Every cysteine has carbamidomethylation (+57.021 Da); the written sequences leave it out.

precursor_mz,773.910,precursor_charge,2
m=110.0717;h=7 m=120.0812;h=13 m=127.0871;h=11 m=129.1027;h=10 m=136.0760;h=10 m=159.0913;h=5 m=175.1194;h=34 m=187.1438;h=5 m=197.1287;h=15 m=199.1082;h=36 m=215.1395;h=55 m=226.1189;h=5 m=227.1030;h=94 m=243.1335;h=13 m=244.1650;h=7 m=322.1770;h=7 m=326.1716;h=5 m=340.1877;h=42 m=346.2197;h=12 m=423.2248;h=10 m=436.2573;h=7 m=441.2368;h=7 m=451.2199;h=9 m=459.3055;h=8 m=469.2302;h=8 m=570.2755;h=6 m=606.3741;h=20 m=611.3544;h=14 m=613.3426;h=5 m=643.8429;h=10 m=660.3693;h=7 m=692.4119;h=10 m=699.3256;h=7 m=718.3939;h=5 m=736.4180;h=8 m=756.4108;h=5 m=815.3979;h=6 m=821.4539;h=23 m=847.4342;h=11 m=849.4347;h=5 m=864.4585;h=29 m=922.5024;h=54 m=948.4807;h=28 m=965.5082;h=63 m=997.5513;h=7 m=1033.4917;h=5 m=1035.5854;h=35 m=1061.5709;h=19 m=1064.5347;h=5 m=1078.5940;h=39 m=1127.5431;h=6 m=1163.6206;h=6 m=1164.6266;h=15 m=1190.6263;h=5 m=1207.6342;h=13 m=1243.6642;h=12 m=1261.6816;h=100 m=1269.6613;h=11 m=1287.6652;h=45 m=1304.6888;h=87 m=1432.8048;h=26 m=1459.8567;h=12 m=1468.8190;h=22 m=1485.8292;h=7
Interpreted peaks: y(1) = 175.12 | y(2) = 346.22 | y(3) = 459.31 | y(4) = 606.37 | y(6) = 864.46 | y(7) = 965.51 | y(8) = 1078.59 | y(9) = 1207.63 | y(10) = 1304.69 | b(2) = 243.13 | b(3) = 340.19 | b(4) = 469.23 | y(5)-NH3 = 718.39 | y(6)-NH3 = 847.43 | y(7)-NH3 = 948.48 | y(8)-NH3 = 1061.57 | y(10)-NH3 = 1287.67 | y(10)-H2O^2+ = 643.84 | b(3)-H2O = 322.18 | b(4)-H2O = 451.22 | a(2) = 215.14 | a(4) = 441.24 | internal-PE-CO = 199.11 | internal-PE = 227.10 | internal-PELTE = 570.28 | internal-PELTEE = 699.33 | immonium F = 120.08
Matches:
#1 ELPELTEEFIK[+43.0058]R 90%
Modifications: carbamylation on K11 | Chemical formula: C69H111N17O23 | Bonds covered: 9 of 11 | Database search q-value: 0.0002 | Measured neutral mass: 1545.805 Da | Order taken from the database: E1-L2

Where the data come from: The material is from Enterobacter cloacae. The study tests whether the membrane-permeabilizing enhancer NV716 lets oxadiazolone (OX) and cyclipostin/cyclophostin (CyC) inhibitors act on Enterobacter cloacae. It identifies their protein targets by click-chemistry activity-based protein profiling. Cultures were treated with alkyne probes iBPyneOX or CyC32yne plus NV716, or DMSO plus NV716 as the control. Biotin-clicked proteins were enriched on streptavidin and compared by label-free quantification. Sample details: strain: ATCC 23355; material: cell lysate; extract: streptavidin enrichment of click-labelled proteins. Digested with trypsin. Tandem mass spectra were obtained on Q Exactive Plus. Where isotope peaks gave a fragment's charge, it was converted to its singly charged m/z.